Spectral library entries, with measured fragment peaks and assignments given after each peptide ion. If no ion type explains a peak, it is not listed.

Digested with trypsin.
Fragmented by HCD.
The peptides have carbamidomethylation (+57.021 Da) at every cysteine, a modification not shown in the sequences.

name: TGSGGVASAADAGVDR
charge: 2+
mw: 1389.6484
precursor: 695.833
peakList:
- [141.066, 18, "b2-H2O"]
- [159.077, 68, "b2"]
- [175.119, 45, "y1"]
- [212.104, 24, "int ASA-H2O"]
- [230.113, 22, "int ASA"]
- [244.093, 53, "int DAG"]
- [258.107, 13, "int AAD"]
- [342.142, 40, "b5-H2O"]
- [360.148, 16, "b5"]
- [431.225, 14, "a6"]
- [441.210, 23, "b6-H2O"]
- [459.221, 14, "b6"]
- [512.246, 13, "b7-H2O"]
- [517.272, 58, "y5"]
- [632.300, 18, "y6"]
- [703.336, 21, "y7"]
- [774.370, 35, "y8"]
- [861.407, 75, "y9"]
- [932.443, 100, "y10"]
Posterior probability: 99%

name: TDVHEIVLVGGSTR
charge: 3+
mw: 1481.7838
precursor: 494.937
peakList:
- [110.072, 17, "immonium H"]
- [112.087, 2, "immonium R-NH3"]
- [129.103, 11, "int VG-CO"]
- [157.097, 2, "int VG"]
- [158.093, 5, "y1-NH3"]
- [175.119, 17, "y1"]
- [185.165, 20, "int IV-CO"]
- [189.088, 2, "a2"]
- [213.161, 7, "int IV"]
- [217.082, 2, "b2"]
- [237.135, 4, "int VH"]
- [259.141, 6, "y2-NH3"]
- [267.109, 6, "int HE"]
- [276.165, 2, "y2"]
- [288.657, 2, "y6++"]
- [363.197, 3, "y3"]
- [366.178, 5, "int VHE"]
- [380.195, 3, "int HEI"]
- [420.221, 14, "y4"]
- [425.213, 3, "a4"]
- [453.210, 11, "b4"]
- [459.231, 3, "y5-H2O"]
- [460.220, 4, "y5-NH3"]
- [477.242, 100, "y5"]
- [481.203, 2, "int DVHE"]
- [554.254, 4, "a5"]
- [576.311, 35, "y6"]
- [582.253, 29, "b5"]
- [667.342, 4, "a6"]
- [677.327, 2, "b6-H2O"]
- [689.392, 11, "y7"]
- [695.337, 30, "b6"]
- [766.410, 2, "a7"]
- [794.406, 34, "b7"]
- [889.482, 3, "b8-H2O"]
- [907.487, 7, "b8"]
Posterior probability: 99%

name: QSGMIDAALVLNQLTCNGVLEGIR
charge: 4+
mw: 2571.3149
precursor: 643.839
peakList:
- [185.165, 8, "int LV-CO"]
- [213.160, 7, "int LV"]
- [215.139, 6, "int LT"]
- [216.098, 4, "b2"]
- [228.135, 7, "int LN"]
- [243.109, 20, "int NQ"]
- [243.135, 5, "int LE"]
- [258.109, 4, "int DAA"]
- [262.086, 4, "int TC"]
- [300.155, 4, "int IDA"]
- [328.199, 5, "y3-NH3"]
- [332.102, 4, "int CNG"]
- [345.225, 35, "y3"]
- [356.193, 17, "int LNQ"]
- [371.193, 4, "int IDAA"]
- [386.151, 9, "b4-H2O"]
- [387.134, 9, "b4-NH3"]
- [389.186, 4, "int SGMI"]
- [404.161, 5, "b4"]
- [455.262, 4, "int VLNQ"]
- [456.256, 5, "y4-H2O"]
- [457.244, 8, "y4-NH3"]
- [474.268, 34, "y4"]
- [517.245, 4, "b5"]
- [570.326, 4, "y5-NH3"]
- [587.352, 100, "y5"]
- [614.264, 7, "b6-H2O"]
- [632.272, 8, "b6"]
- [685.298, 6, "b7-H2O"]
- [686.421, 12, "y6"]
- [703.306, 10, "b7"]
- [743.441, 23, "y7"]
- [756.332, 14, "b8-H2O"]
- [757.318, 16, "b8-NH3"]
- [774.345, 32, "b8"]
- [840.452, 5, "y8-NH3"]
- [857.484, 20, "y8"]
- [869.417, 12, "b9-H2O"]
- [870.405, 6, "b9-NH3"]
- [887.433, 21, "b9"]
- [968.499, 4, "b10-H2O"]
- [986.502, 5, "b10"]
- [1000.496, 9, "y9-NH3"]
- [1017.519, 17, "y9"]
- [1101.538, 6, "y10-NH3"]
- [1118.564, 29, "y10"]
- [1231.638, 10, "y11"]
Posterior probability: 99%